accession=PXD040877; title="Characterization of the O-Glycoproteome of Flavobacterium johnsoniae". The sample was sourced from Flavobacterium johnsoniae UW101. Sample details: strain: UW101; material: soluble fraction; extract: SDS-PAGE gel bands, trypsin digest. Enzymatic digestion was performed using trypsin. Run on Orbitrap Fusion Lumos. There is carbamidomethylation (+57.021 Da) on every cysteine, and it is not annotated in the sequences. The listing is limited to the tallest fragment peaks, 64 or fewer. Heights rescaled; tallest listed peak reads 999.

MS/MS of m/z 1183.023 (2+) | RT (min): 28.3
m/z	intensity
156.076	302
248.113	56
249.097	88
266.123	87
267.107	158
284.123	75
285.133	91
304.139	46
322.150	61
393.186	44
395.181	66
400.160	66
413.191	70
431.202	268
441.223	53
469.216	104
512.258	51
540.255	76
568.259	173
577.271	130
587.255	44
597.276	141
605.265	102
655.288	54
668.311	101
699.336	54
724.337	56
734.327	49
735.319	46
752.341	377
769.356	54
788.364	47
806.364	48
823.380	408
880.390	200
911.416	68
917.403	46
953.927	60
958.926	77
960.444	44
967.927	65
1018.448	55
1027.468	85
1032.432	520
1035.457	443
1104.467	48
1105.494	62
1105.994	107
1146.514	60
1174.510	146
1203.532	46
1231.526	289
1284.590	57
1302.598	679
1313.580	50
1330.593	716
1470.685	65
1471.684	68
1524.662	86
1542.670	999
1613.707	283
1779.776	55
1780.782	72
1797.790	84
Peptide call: WSVSGDREDAAGVPDAPSHFQH [98%]
Chemical formula: C102H145N31O35
Theoretical neutral mass: 2364.0519 Da
Matched intensity: 81%
Measured neutral mass: 2364.031 Da
Termini: one end was not made by the enzyme
What each peak is:
- b15, 1542.670
- b13, 1330.593
- a13, 1302.598
- b9, 1032.432
- y9, 1035.457
- y7, 823.380
- y6, 752.341
- y1, 156.076
- b12, 1231.526
- b16, 1613.707
- y3, 431.202
- y4, 568.259
- y2-NH3, 267.107
- b11, 1174.510
- int. PSHFQ, 597.276
- b21^2+ M+1, 1105.994
- int. PSHF, 469.216
- int. PDAPSH, 605.265
- int. HF, 285.133
- y2-H2O, 266.123
- b15-H2O, 1524.662
- b18, 1797.790
- b19-H2O^2+, 958.926
- int. PDA, 284.123
- b18-H2O M+1, 1780.782
- y3-H2O, 413.191
- b19^2+, 967.927
- b21^2+, 1105.494
- int. PSH, 322.150
- a11, 1146.514
- b18-H2O, 1779.776
- y5, 655.288
- y6-H2O, 734.327
- b7, 788.364
- int. PSH-H2O, 304.139
- a12, 1203.532
- y6-NH3, 735.319
- b8, 917.403
- int. APSH, 393.186